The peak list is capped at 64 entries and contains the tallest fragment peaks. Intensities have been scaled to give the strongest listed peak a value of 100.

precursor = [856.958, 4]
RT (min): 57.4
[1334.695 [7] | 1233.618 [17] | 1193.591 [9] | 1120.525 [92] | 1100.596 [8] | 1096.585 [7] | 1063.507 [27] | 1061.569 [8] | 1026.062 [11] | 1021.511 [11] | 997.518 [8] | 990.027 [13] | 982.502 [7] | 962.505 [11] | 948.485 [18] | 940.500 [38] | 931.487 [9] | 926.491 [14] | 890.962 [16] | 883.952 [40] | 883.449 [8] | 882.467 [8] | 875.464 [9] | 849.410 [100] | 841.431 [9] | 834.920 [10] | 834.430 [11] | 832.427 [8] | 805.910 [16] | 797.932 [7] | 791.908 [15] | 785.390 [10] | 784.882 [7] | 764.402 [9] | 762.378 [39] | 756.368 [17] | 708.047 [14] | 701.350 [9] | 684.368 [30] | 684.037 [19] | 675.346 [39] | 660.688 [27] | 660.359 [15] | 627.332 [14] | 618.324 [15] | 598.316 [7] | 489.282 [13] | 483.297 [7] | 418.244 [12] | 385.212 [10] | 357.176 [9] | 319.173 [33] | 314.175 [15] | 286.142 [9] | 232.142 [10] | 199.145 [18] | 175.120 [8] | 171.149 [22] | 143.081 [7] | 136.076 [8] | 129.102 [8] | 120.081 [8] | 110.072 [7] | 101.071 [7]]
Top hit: VVDATQSPEDVVRDVVGIVAAALGDVSSGEAVSGR (prob. 90%)
Modified residues: none; Molecular formula: C144H242N42O54; Calculated monoisotopic mass: 3423.7482 Da; Bond coverage: 22 of 34; Organism: Nitratidesulfovibrio vulgaris; Stretches of unproven order: T5-S7, P8-D14, V16-G17
Fragment ions:
ion	m/z
imm(Q)	101.071
internal AA	143.081
a2	171.149
y1	175.120
b2	199.145
y2	232.142
internal VDA	286.142
b3	314.175
y3	319.173
internal ALGD	357.176
b4	385.212
y4	418.244
y5	489.282
y6	618.324
y7	675.346
b7	701.350
b14++	756.368
y8	762.378
y17-H2O++	764.402
b15++	805.910
y9	849.410
b17++	883.952
b18-H2O++	931.487
b18++	940.500
y10	948.485
b19++	990.027
y11	1063.507
b22++	1096.585
y12	1120.525
y13	1233.618

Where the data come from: Species listed for the study: Nitratidesulfovibrio vulgaris str. Hildenborough and Methanococcus maripaludis S2. Sample details: material: whole cells; medium: CCMA medium, anaerobic, 37 °C; time: stationary phase. The proteins underwent trypsin digestion. MS instrument: Orbitrap Exploris 480 | fragmentation: HCD.